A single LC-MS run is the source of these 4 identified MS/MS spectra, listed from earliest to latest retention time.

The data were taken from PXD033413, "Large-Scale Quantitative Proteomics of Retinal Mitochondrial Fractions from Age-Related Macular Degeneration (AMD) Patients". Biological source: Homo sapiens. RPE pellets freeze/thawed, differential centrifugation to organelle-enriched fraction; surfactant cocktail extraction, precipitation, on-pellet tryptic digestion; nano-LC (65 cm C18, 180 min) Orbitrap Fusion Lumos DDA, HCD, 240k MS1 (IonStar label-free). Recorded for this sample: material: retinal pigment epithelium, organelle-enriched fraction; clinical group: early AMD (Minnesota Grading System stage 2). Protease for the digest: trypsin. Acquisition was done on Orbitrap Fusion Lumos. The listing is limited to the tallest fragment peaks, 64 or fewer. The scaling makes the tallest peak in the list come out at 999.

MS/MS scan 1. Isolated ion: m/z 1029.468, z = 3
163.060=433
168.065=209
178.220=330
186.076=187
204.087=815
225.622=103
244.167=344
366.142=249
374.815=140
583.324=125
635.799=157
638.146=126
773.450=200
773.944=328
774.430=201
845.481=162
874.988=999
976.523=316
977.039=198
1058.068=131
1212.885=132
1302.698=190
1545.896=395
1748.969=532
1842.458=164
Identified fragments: 244.167 is y2 +PK; 774.430 is y7; 845.481 is y8 +A; 976.523 is y9 +M; 1302.698 is b12; 168.065 is oxonium HexNAc-2H2O; 186.076 is oxonium HexNAc-H2O; 204.087 is oxonium HexNAc; 366.142 is oxonium HexHexNAc; 773.450 is Y0++; 874.988 is Y1++; 1545.896 is Y0; 1748.969 is Y1
Proposed peptide: KN[+1540.5285]LTLMATTSQLPK
Estimated probability: 90%
Mods: an N-glycan of composition HexNAc2Hex7 on N2 | Species: Homo sapiens

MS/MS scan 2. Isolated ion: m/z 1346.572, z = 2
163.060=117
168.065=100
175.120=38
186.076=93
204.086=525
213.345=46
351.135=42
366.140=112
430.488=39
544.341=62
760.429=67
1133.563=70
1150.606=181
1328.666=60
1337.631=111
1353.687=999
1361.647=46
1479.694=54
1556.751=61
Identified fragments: 544.341 is y5; 760.429 is y7 +SE; 168.065 is oxonium HexNAc-2H2O; 186.076 is oxonium HexNAc-H2O; 204.086 is oxonium HexNAc; 366.140 is oxonium HexHexNAc; 1150.606 is Y0; 1353.687 is Y1; 1556.751 is Y2
Proposed peptide: YN[+1540.5285]LSEVLQGK with an M+1 precursor
Estimated probability: 90%
Mods: an N-glycan of composition HexNAc2Hex7 on N2

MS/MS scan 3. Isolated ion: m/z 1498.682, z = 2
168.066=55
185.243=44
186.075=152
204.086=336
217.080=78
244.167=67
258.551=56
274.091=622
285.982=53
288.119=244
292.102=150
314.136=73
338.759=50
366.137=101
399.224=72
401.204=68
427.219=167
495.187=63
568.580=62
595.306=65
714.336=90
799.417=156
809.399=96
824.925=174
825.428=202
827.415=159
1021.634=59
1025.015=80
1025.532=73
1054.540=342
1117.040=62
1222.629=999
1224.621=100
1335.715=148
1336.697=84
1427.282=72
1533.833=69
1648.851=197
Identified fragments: 244.167 is y2 +PK; 799.417 is y7; 1054.540 is y10 +PSA; 1222.629 is y12 +PA; 1335.715 is y13 +L; 1648.851 is y16 +PTD; 824.925 is y16++; 217.080 is b2 +SE; 288.119 is b3 +A; 401.204 is b4 +L; 714.336 is b7 +PTD; 827.415 is b8 +L; 809.399 is b8-H2O; 168.066 is oxonium HexNAc-2H2O; 186.075 is oxonium HexNAc-H2O; 204.086 is oxonium HexNAc; 274.091 is oxonium NeuAc-H2O; 292.102 is oxonium NeuAc; 366.137 is oxonium HexHexNAc; 1025.015 is Y0++; 314.136 is internal PTD; 427.219 is internal LPTD; 595.306 is internal PTDLPA; 825.428 is y16++ isotope
Proposed peptide: SEALPTDLPAPSAPDLTEPK + O-linked sugar of composition HexNAc1Hex1NeuAc2 (+947.323 Da) (site open)
Estimated probability: 90%

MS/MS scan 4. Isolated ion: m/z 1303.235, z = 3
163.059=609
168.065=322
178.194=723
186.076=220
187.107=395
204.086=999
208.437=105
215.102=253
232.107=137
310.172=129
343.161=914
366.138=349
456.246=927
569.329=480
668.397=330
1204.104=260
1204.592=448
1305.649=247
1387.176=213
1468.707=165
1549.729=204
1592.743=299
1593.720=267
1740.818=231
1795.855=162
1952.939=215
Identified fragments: 215.102 is b2 +DV; 343.161 is b3 +Q; 456.246 is b4 +I; 569.329 is b5 +I; 668.397 is b6 +V; 187.107 is a2; 168.065 is oxonium HexNAc-2H2O; 186.076 is oxonium HexNAc-H2O; 204.086 is oxonium HexNAc; 366.138 is oxonium HexHexNAc; 1204.104 is Y1++; 1305.649 is Y2++
Proposed peptide: DVQIIVFPEDGIHGFN[+1702.5813]FTR with an M+1 precursor
Estimated probability: 90%
Mods: an N-glycan of composition HexNAc2Hex8 on N16 | Species: Homo sapiens